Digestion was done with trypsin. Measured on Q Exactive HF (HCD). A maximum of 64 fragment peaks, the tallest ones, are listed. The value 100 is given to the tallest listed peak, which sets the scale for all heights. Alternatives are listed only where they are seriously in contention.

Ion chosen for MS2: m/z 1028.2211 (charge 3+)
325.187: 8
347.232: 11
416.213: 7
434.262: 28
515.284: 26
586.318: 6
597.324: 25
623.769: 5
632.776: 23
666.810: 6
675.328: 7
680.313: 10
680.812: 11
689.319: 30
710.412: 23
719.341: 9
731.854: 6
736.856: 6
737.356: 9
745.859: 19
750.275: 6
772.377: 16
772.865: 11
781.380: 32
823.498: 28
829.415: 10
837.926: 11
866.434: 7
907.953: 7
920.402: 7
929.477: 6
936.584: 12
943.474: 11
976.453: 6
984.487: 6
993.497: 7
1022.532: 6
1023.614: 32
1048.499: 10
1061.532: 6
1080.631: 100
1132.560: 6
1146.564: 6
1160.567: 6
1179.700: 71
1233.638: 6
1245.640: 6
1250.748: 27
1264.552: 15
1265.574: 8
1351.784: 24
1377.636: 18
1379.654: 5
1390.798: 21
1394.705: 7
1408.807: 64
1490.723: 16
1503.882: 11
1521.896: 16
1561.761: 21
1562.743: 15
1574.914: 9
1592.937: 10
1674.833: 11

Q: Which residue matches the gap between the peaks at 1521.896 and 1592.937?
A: Measured gap 71.041 versus residue mass 71.037: a match to alanine (A).

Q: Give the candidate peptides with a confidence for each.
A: KSEAVGM[Oxidation]SNQTDLLALGTAVGSILLYSTVK
Certainty: 99%
Alternatives: none close

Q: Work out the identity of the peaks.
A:
y3	347.232
b4	416.213
y4	434.262
b5	515.284
y5	597.324
b12-18^2+	623.769
b12^2+	632.776
b13-18^2+	680.313
b13-17^2+	680.812
b13^2+	689.319
y6	710.412
b7	719.341
b14-18^2+	736.856
b14-17^2+	737.356
b14^2+	745.859
b15-18^2+	772.377
b15-17^2+	772.865
b15^2+	781.380
y7	823.498
b16-17^2+	829.415
b16^2+	837.926
b17^2+	866.434
b18-18^2+	907.953
b9	920.402
y8	936.584
b19-18^2+	943.474
b20-17^2+	993.497
parent-17^3+	1022.532
y9	1023.614
y10	1080.631
y11	1179.700
y12	1250.748
b12	1264.552
y13	1351.784
b13	1377.636
y14-18	1390.798
y14	1408.807
b14	1490.723
y15-18	1503.882
y15	1521.896
b15	1561.761
y16-18	1574.914
y16	1592.937
b16	1674.833

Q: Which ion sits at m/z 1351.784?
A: m/z 1351.784 is identified as y13, representing the last 13 residues (TAVGSILLYSTVK), charge 1+.